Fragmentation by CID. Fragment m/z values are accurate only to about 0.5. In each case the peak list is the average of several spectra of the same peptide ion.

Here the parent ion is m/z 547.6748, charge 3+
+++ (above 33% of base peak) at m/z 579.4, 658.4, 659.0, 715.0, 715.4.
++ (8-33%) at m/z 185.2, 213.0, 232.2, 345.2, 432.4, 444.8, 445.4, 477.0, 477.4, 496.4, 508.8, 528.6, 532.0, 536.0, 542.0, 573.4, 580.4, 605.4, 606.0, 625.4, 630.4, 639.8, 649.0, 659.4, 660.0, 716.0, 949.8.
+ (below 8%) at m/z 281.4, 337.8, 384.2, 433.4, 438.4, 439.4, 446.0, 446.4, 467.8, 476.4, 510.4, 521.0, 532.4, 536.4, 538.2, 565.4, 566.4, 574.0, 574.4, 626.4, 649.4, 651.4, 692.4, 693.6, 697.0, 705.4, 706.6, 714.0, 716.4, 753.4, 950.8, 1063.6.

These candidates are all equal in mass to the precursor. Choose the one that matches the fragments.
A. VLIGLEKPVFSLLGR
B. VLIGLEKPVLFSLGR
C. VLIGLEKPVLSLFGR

B

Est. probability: 99%
Marked peaks:
* 185.2 = a2
* 232.2 = y2
* 345.2 = y3
* 432.4 = y4
* 433.4 = y4 13C
* 444.8 = y8++
* 477.0 = y13+++
* 496.4 = b5
* 532.0 = b10++
* 542.0 = parent-H2O+++
* 573.4 = y10++
* 579.4 = y5
* 580.4 = y5 13C
* 605.4 = b11++
* 625.4 = b6
* 626.4 = b6 13C
* 649.0 = b12++
* 658.4 = y12++
* 692.4 = y6
* 705.4 = b13++
* 715.0 = y13++
* 753.4 = b7
* 949.8 = b9
* 950.8 = b9 13C